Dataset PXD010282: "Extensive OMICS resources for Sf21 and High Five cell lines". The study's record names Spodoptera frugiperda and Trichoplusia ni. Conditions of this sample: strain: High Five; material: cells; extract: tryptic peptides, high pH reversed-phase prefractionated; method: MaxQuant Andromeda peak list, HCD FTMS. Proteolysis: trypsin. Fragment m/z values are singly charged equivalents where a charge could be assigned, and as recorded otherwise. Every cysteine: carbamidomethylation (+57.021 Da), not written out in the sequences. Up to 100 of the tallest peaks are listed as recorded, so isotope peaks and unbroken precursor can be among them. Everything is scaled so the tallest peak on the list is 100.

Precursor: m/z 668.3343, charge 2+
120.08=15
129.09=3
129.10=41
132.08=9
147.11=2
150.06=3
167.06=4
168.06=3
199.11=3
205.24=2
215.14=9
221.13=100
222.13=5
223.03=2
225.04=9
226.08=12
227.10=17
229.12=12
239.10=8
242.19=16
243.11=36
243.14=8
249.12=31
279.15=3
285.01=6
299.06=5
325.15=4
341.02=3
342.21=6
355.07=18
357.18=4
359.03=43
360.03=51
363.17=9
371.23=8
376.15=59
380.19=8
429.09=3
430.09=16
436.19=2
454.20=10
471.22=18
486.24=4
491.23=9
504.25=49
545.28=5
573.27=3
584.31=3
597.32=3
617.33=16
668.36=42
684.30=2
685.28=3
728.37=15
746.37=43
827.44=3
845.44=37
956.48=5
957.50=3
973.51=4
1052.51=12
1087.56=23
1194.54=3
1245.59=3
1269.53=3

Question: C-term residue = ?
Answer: M = methionine.

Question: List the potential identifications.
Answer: TFNQVEIKPEM 0.99

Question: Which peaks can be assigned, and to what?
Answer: 120.08 -> F immonium | 150.06 -> y1 | 199.11 -> internal PE-CO | 215.14 -> internal EI-CO | 221.13 -> a2 | 222.13 -> a2 13C | 227.10 -> internal PE | 229.12 -> internal VE | 242.19 -> internal IK | 243.11 -> internal NQ | 243.14 -> internal EI | 249.12 -> b2 | 357.18 -> internal QVE | 363.17 -> b3 | 371.23 -> internal EIK | 376.15 -> y3 | 471.22 -> internal NQVE | 486.24 -> y4-H2O | 491.23 -> b4 | 504.25 -> y4 | 573.27 -> b5-NH3 | 617.33 -> y5 | 728.37 -> y6-H2O | 746.37 -> y6 | 827.44 -> y7-H2O | 845.44 -> y7 | 956.48 -> y8-NH3 | 973.51 -> y8 | 1087.56 -> y9